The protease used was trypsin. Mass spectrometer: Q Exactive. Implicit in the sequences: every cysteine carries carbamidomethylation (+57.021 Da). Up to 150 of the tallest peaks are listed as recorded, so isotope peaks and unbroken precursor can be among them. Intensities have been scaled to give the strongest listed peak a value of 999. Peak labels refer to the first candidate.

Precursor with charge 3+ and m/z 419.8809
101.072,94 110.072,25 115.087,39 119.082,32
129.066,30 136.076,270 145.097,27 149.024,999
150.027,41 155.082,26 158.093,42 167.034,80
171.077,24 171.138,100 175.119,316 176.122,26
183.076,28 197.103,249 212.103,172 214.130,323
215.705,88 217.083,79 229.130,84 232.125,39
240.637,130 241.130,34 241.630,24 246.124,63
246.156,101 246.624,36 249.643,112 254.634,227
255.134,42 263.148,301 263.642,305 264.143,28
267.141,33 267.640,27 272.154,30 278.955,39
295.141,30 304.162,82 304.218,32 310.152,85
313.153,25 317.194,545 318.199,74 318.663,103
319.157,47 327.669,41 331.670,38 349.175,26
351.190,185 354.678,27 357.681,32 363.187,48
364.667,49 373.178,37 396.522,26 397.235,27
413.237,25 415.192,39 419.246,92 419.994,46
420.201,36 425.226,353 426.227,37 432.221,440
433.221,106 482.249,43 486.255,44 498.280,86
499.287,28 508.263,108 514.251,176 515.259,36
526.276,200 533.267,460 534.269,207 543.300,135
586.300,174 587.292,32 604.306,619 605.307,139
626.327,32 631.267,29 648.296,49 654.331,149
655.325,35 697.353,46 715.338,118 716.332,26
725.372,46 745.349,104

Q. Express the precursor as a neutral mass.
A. Neutral mass = 3 × (m/z − 1.00728) = 1256.621 Da.

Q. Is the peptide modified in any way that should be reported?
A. No, there is none to report.

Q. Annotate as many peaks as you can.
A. y1 +R 175.119; y2 +A 246.156; y3 +A 317.194; y4 +D 432.221; y5 +T 533.267; y5^2 267.141; y6 +A 604.306; b2 +GR 214.130; b4 +PN 425.226; b5 +T 526.276; b5^2 263.642; b6 +Q 654.331; b6^2 327.669; b7 +A 725.372; b7^2 363.187; y1-NH3 158.093; y2-NH3 229.130; y4-NH3 415.192; y6-H2O 586.300; y7-NH3 715.338; y7-H2O^2 357.681; y10-NH3^2 514.251; b2-NH3 197.103; b5-H2O 508.263; b5-H2O^2 254.634; b6-H2O^2 318.663; b6-NH3^2 319.157; b7-NH3^2 354.678; a5 498.280; int PN 212.103; int TD 217.083; int PNT-H2O 295.141; int PNT 313.153; Q immonium 101.072; y1 isotope 176.122; b5-H2O^2 isotope 255.134; b5^2 isotope 264.143; y3 isotope 318.199; b4 isotope 426.227; y4 isotope 433.221; a5 isotope 499.287; y5 isotope 534.269; y6 isotope 605.307

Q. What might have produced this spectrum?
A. GRPNTQATDAAR
Match confidence: 99%

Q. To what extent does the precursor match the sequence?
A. Referenced to the computed m/z of 419.8813, the error is -1.0 ppm.

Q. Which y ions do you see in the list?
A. y1, y2, y3, y4, y5 and y6.

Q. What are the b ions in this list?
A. b2, b4, b5, b6 and b7.

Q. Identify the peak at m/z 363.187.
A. You are looking at b7^2 at m/z 363.187, which corresponds to the first 7 residues (GRPNTQA), charge 2+.